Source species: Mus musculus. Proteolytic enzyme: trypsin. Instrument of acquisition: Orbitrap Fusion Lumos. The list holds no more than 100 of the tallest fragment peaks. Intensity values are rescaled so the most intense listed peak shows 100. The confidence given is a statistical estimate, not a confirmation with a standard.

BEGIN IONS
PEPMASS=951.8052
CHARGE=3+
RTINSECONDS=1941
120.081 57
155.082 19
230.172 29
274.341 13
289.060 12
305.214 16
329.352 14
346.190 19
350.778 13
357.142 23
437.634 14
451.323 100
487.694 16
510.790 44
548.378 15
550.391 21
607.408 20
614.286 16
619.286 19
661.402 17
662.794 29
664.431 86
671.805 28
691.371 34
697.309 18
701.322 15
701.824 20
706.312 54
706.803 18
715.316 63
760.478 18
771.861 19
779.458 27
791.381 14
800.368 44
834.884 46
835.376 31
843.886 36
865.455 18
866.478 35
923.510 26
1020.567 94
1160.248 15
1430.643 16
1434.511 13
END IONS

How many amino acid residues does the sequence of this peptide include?
Length: 22 residues.

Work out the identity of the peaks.
- 120.081: immonium F
- 155.082: PG internal
- 305.214: cleaved tag
- 346.190: b3²⁺
- 357.142: PGSD internal
- 451.323: y1
- 510.790: y8²⁺
- 550.391: y2
- 607.408: y3
- 619.286: b8-H2O²⁺
- 662.794: b9-H2O²⁺
- 664.431: y4
- 671.805: b9²⁺
- 691.371: b3
- 706.312: b10-H2O²⁺
- 706.803: b10-NH3²⁺
- 715.316: b10²⁺
- 771.861: b11²⁺
- 779.458: y5
- 800.368: b12²⁺
- 834.884: b13-H2O²⁺
- 835.376: b13-NH3²⁺
- 843.886: b13²⁺
- 866.478: y6
- 923.510: y7
- 1020.567: y8

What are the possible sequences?
[+304.2071]-RDDEC[+57.0215]SSTSSLGSFPGSDGGVK[+304.2071]
Est. probability: 99%